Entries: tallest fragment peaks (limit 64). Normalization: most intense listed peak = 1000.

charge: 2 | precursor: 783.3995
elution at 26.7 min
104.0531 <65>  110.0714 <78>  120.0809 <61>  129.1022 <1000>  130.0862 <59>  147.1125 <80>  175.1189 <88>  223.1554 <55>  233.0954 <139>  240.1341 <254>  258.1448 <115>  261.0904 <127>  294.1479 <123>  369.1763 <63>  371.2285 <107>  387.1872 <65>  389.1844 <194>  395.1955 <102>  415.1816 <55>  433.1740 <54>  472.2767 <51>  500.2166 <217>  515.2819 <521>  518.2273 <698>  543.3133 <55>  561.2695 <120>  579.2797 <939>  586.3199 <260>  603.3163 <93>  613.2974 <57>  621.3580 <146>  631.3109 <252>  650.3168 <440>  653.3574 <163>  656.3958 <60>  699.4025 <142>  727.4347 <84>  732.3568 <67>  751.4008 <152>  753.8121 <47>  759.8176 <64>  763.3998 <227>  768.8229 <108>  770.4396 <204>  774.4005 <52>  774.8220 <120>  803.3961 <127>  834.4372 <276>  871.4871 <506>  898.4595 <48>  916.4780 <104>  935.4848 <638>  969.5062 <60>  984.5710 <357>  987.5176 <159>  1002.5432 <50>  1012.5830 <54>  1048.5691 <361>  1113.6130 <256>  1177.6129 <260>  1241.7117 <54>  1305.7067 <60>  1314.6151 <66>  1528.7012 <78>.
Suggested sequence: MQ[Deamidated]KEITALAPSTM[Oxidation]K (high, 99%)
Molecular formula: C66H116N16O23S2; Error: +0.2 ppm; Explained intensity: 88%; Cleavages seen: 11 of 13; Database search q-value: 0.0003; Neutral mass: 1564.784 Da; Order not fixed by the main ion series: M1-Q2, P10-S11
Peak annotations: 147.11 (y1), 294.15 (y2), 395.20 (y3), 579.28 (y5), 650.32 (y6), 763.40 (y7), 834.44 (y8), 935.48 (y9), 1048.57 (y10), 1177.61 (y11), 1305.71 (y12), 653.36 (y12^2+), 261.09 (b2), 389.18 (b3), 518.23 (b4), 631.31 (b5), 732.36 (b6), 803.40 (b7), 916.48 (b8), 987.52 (b9), 129.10 (y1-18), 130.09 (y1-17), 515.28 (y5-64), 561.27 (y5-18), 586.32 (y6-64), 699.40 (y7-64), 770.44 (y8-64), 871.49 (y9-64), 984.57 (y10-64), 1113.61 (y11-64), 1241.71 (y12-64), 621.36 (y12-64^2+), 500.22 (b4-18), 613.30 (b5-18), 969.51 (b9-18), 233.10 (a2), 603.32 (a5), 751.40 (parent-64^2+), 774.40 (parent-18^2+), 258.14 (Q[Deamidated]K internal), 369.18 (Q[Deamidated]KE-18 internal), 371.23 (KEI internal), 387.19 (Q[Deamidated]KE internal), 433.17 (PSTM[Oxidation] internal), 472.28 (KEIT internal), 104.05 (Imm-M)

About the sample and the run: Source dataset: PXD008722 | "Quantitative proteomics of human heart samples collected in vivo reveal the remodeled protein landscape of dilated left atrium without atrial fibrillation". The sample originates from Homo sapiens. Experimental condition: material: right atrium biopsy; clinical group: mitral valve regurgitation; fraction: 11. The protease used was trypsin. The instrument in this experiment was Q Exactive; ions were fragmented by HCD.